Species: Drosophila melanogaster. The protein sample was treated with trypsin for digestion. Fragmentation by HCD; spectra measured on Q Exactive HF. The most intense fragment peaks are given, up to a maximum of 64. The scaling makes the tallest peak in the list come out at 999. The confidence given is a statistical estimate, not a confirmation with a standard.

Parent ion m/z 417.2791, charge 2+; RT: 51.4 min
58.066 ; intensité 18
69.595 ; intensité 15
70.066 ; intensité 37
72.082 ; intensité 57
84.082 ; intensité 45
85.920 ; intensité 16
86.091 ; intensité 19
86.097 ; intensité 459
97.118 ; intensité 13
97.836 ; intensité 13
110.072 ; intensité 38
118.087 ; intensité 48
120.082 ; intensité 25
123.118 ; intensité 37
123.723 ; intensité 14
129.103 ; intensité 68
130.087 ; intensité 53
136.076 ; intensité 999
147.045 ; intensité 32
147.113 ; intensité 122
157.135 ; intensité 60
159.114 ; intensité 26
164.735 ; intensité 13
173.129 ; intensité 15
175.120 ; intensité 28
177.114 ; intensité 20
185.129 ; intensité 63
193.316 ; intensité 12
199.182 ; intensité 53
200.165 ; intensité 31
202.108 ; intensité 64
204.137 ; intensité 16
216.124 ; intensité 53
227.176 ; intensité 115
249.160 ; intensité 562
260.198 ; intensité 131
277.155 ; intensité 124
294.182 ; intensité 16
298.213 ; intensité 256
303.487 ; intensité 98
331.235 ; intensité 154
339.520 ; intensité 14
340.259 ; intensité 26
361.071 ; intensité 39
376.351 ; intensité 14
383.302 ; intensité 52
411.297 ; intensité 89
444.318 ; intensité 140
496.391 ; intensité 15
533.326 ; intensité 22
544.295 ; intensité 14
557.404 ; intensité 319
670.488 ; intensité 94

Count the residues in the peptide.
The peptide has 7 residues.

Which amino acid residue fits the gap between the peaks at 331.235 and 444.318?
The peaks are 113.083 apart, matching leucine or isoleucine (L/I) with residue mass 113.084.

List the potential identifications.
YLLLAIK
Chance of being right: 0.99
Competing matches: none close

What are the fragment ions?
K-NH3 immonium 84.08, L/I immonium 86.10, y1-H2O 129.10, y1-NH3 130.09, Y immonium 136.08, y1 147.11, LA-CO internal 157.14, LA internal 185.13, LL-CO internal 199.18, LL internal 227.18, a2 249.16, y2 260.20, b2 277.16, LLA internal 298.21, y3 331.24, LLL internal 340.26, LLLA internal 411.30, y4 444.32, y5 557.40, y6 670.49

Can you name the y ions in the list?
y1, y2, y3, y4, y5 and y6.

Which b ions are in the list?
b2.

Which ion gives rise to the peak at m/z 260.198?
m/z 260.198: y2, the last 2 residues (IK), charge 1+.